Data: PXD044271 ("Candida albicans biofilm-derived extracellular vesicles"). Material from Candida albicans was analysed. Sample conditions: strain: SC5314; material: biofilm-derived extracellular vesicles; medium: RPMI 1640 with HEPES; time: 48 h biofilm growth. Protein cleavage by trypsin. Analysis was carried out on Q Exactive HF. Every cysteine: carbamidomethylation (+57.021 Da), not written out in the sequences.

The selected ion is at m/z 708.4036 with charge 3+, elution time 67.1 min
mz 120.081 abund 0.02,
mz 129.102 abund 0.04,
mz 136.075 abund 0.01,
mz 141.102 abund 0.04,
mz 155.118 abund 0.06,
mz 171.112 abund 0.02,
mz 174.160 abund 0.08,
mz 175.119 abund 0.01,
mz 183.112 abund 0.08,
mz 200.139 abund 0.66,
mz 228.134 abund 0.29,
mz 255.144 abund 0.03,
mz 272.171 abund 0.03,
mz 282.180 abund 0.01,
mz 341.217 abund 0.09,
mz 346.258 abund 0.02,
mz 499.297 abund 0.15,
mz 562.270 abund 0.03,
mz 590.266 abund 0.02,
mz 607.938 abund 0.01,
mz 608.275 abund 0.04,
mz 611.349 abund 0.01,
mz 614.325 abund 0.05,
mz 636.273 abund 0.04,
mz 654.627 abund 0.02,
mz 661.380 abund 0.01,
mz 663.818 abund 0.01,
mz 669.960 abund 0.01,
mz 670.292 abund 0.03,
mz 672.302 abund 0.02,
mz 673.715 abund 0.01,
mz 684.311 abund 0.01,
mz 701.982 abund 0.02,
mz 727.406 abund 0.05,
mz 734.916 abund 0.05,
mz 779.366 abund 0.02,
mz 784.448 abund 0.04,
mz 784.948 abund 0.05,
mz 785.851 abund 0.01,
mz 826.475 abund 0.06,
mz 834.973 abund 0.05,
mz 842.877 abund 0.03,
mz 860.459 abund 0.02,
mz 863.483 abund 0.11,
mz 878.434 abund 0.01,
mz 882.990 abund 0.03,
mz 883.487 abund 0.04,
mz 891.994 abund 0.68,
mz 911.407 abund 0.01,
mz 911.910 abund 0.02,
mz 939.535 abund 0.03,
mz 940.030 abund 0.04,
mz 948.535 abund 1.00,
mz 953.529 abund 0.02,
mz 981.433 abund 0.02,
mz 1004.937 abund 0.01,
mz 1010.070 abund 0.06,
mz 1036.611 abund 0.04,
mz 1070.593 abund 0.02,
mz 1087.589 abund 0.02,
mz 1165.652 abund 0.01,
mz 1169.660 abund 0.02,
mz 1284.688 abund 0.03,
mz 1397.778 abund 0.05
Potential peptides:
#1 NILGGTVFREPIVIDNIPR (very strong)
Modifications: none
Precursor error: -0.4 ppm
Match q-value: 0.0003
Residues the ladder does not order: N1-I2, P11-I12, N16-I17
Annotation: 120.081 = immonium F, 171.112 = int LG, 175.119 = y1, 200.139 = a2, 228.134 = b2, 255.144 = y2-NH3, 272.171 = y2, 341.217 = b3, 499.297 = y4, 614.325 = y5, 661.380 = y11^2+, 727.406 = y6, 734.916 = y12^2+, 784.448 = y13^2+, 784.948 = y13^2+ 13C, 826.475 = y7, 834.973 = y14^2+, 863.483 = y15^2+, 882.990 = y16-H2O^2+, 883.487 = y16-NH3^2+, 891.994 = y16^2+, 939.535 = y17-H2O^2+, 940.030 = y17-NH3^2+, 948.535 = y17^2+, 1036.611 = y9, 1087.589 = b10, 1165.652 = y10